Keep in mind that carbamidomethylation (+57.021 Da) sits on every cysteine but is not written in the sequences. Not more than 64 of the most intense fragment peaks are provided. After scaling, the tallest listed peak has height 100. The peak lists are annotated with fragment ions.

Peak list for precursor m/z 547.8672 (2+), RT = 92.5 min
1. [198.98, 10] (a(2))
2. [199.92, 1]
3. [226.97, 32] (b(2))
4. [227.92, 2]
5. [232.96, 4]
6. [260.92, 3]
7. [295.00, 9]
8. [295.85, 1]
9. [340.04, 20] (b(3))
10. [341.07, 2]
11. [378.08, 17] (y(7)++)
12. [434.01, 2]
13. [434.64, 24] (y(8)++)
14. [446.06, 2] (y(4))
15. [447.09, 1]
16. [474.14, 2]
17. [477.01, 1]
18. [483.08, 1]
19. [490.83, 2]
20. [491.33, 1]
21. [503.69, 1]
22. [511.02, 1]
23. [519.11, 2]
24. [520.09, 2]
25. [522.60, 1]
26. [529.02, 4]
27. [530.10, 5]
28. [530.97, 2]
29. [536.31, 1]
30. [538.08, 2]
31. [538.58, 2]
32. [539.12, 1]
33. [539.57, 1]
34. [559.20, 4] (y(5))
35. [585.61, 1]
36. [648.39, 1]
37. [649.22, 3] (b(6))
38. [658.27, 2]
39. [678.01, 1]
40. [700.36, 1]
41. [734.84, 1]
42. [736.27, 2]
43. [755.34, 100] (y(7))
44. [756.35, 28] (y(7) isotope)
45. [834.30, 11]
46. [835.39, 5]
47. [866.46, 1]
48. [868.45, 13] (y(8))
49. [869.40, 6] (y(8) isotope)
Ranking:
1. ILIPVISALR 0.99
Monoisotopic mass: 1093.7223 Da | Error: -2.3 ppm | Share of listed intensity explained: 76% | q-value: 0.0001 | Order not shown by the fragments: P4-V5, S7-R10

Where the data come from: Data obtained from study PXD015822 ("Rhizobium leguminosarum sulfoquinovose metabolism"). Sample from Rhizobium cf. leguminosarum. Experimental condition: material: whole cell lysate; treatment: sulfoquinovose. Peptides were produced with trypsin as the protease. Instrument used: LTQ Orbitrap Elite. Fragmentation used: CID. MS2 resolution: low (0.5 m/z tolerance).